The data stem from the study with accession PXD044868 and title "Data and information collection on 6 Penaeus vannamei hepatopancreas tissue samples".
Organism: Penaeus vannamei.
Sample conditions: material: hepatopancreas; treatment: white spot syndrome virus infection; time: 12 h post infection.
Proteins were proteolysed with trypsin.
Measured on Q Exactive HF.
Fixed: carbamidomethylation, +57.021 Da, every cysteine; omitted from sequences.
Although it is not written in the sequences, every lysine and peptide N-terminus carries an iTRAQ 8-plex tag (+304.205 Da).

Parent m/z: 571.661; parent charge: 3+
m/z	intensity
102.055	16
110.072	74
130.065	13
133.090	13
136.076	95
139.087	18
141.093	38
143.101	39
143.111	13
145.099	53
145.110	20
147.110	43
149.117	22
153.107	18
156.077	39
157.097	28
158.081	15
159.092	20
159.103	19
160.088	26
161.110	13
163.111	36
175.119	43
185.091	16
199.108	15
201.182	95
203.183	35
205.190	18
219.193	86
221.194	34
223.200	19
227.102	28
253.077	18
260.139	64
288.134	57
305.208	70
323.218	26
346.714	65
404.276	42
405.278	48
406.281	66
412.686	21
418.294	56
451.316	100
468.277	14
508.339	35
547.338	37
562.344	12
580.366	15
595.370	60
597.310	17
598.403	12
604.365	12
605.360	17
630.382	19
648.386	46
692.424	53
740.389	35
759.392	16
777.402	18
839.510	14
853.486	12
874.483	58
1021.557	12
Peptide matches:
1) IETPEFPSGK - 0.99
PTMs: only the fixed ones
Molecular formula: C64[13C]14H125N17[15N]2O23
Backbone bonds with an ion: 8 of 9
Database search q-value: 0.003
Neutral mass: 1711.961 Da
Termini: one end was not made by the enzyme
Fragment ions: y1 = 451.32, y2 = 508.34, y3 = 595.37, y4 = 692.42, y4++ = 346.71, b1 = 418.29, b2 = 547.34, b3 = 648.39, b5 = 874.48, b6 = 1021.56, b3-H2O = 630.38, immonium E = 102.06